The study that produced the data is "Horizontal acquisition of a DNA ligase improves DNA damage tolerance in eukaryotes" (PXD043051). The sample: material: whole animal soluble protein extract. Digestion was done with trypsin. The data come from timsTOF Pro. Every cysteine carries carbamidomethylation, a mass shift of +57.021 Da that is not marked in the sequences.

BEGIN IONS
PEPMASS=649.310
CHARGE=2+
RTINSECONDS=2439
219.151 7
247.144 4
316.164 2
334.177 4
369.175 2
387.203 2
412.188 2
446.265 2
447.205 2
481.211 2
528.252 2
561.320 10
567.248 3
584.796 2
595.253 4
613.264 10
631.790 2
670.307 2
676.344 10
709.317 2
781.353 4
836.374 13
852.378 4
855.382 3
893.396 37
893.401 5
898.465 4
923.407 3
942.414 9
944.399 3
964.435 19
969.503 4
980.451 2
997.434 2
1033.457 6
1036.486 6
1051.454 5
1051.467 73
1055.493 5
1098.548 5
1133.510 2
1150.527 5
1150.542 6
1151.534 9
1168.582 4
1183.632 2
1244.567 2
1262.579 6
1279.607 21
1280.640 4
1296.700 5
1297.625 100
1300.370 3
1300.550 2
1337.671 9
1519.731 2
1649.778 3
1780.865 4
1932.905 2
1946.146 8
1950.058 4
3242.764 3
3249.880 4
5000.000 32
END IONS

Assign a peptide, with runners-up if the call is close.
FVSAGCDCLIR
How sure: high, 99%

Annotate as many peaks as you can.
561.320: y(4)
676.344: y(5)
836.374: y(6)
893.396: y(7)
447.205: y(7) 2+
964.435: y(8)
1051.467: y(9)
1150.527: y(10)
247.144: b(2)
334.177: b(3)
1033.457: y(9)-H2O
1133.510: y(10)-NH3
316.164: b(3)-H2O
387.203: b(4)-H2O
219.151: a(2)

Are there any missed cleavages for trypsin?
It has none.

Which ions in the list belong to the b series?
b2 and b3.

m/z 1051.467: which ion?
The peak at m/z 1051.467 is assigned to y(9), which represents the last 9 residues (SAGCDCLIR), charge 1+.

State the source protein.
Protein SEC13 homolog (XAT740_LOCUS23397, A0A814VWE5, Adineta ricciae), residues 195 to 205.